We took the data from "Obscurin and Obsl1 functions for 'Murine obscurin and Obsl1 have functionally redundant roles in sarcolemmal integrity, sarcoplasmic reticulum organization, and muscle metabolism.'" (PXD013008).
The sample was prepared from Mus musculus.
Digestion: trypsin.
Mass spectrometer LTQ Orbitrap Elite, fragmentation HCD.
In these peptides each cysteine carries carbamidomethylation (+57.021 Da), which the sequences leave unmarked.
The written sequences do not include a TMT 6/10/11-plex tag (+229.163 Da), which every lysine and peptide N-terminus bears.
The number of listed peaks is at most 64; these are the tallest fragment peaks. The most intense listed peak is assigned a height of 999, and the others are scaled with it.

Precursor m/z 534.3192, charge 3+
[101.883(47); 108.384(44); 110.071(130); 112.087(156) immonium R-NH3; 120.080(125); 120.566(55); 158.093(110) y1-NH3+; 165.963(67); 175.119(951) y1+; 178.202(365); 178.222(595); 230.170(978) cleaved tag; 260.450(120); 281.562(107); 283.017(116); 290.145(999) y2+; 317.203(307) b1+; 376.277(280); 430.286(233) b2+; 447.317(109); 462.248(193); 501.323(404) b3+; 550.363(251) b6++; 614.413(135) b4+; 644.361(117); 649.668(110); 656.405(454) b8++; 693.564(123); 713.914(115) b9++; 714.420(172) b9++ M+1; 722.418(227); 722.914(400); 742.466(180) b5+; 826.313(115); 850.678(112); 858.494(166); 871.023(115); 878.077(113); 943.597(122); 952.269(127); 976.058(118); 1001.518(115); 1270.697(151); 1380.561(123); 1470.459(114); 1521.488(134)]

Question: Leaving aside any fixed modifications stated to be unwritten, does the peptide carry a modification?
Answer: No reportable modification.

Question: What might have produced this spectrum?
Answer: SLAIQKPDDR
P(correct): 0.99
Close rivals: none in contention

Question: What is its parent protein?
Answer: Cardiomyopathy-associated protein 5 (Cmya5, Q70KF4), residues 2807 to 2816.